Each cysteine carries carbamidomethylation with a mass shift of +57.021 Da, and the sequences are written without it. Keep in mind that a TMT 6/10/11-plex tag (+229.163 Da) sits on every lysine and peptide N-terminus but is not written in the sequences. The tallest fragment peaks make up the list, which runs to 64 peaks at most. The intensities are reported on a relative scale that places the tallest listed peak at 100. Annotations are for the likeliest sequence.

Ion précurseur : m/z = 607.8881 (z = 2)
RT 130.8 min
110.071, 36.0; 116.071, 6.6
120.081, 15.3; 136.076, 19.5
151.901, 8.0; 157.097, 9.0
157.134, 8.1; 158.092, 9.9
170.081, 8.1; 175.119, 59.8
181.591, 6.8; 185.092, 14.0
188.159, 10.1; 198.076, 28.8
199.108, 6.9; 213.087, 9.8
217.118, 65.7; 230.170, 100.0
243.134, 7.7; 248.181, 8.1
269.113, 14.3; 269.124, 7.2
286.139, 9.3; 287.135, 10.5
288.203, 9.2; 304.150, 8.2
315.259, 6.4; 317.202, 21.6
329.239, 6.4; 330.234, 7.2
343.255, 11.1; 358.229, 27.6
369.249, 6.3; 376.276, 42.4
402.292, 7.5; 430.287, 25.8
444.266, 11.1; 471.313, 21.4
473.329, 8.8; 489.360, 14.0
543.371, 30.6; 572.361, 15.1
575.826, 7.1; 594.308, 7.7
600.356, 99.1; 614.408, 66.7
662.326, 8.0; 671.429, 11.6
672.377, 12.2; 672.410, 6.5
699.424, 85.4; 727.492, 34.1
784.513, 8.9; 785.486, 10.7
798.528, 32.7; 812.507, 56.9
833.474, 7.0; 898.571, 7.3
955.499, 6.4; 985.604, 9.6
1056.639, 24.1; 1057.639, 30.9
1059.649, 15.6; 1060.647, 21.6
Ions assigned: y1 = 175.12, y6 = 672.41, y7 = 785.49, y8 = 898.57, b1 = 317.20, b2 = 430.29, b3 = 543.37, b4 = 614.41, b5 = 727.49, b6 = 798.53, y1-NH3 = 158.09, y2-NH3 = 287.14, a2 = 402.29, int. LAIA = 369.25, tag ion = 230.17
Proposed peptide: SLLAIAIER
P(correct): 0.50
Next best: SLLAIALER, probability 0.50
Mass alone cannot separate the I and L versions.

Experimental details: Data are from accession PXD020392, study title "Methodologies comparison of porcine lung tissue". The sample is from Sus scrofa domesticus. Proteolytic enzyme: trypsin. Data were collected with HCD fragmentation on Orbitrap Fusion Lumos.